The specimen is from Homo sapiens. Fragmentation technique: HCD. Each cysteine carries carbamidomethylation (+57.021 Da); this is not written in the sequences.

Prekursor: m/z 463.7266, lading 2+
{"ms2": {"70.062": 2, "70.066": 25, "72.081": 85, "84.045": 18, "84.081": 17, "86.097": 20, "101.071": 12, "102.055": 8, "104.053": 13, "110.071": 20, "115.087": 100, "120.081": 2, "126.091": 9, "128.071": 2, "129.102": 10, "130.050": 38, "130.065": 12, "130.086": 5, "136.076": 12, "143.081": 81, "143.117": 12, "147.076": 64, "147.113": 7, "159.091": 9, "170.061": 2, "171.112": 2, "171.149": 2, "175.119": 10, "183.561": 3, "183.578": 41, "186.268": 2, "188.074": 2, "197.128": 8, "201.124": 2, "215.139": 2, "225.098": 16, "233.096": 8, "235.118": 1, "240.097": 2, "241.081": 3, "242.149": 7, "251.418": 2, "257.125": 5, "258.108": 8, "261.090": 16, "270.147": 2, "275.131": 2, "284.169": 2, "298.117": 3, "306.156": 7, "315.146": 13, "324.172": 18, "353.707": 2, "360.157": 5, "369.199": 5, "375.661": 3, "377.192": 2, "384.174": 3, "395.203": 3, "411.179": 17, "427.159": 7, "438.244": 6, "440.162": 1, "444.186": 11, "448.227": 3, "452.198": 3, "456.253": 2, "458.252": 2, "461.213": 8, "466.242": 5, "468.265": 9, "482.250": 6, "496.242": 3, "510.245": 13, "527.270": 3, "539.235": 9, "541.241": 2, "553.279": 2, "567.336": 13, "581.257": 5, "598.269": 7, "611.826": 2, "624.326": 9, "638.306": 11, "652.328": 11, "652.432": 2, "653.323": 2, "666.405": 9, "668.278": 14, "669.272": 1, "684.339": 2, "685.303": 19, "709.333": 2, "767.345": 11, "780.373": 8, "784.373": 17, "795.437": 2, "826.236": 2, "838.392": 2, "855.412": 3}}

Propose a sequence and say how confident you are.
AAVSHWQQ
Probability correct: 99%

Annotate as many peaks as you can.
| m/z | ion |
|---|---|
| 147.076 | y1 |
| 275.131 | y2 |
| 461.213 | y3 |
| 598.269 | y4 |
| 685.303 | y5 |
| 784.373 | y6 |
| 855.412 | y7 |
| 143.081 | b2 |
| 242.149 | b3 |
| 466.242 | b5 |
| 652.328 | b6 |
| 780.373 | b7 |
| 130.050 | y1-17 |
| 257.125 | y2-18 |
| 258.108 | y2-17 |
| 444.186 | y3-17 |
| 668.278 | y5-17 |
| 767.345 | y6-17 |
| 384.174 | y6-17(2+) |
| 838.392 | y7-17 |
| 448.227 | b5-18 |
| 115.087 | a2 |
| 438.244 | a5 |
| 624.326 | a6 |
| 143.117 | int AV-28 |
| 171.112 | int AV |
| 225.098 | int SH |
| 315.146 | int WQ |
| 395.203 | int AVSH |
| 411.179 | int SHW |
| 510.245 | int VSHW |
| 539.235 | int SHWQ |
| 72.081 | Imm-V |
| 84.045 | Imm-Q-17 |
| 101.071 | Imm-Q |
| 110.071 | Imm-H |
| 159.091 | Imm-W |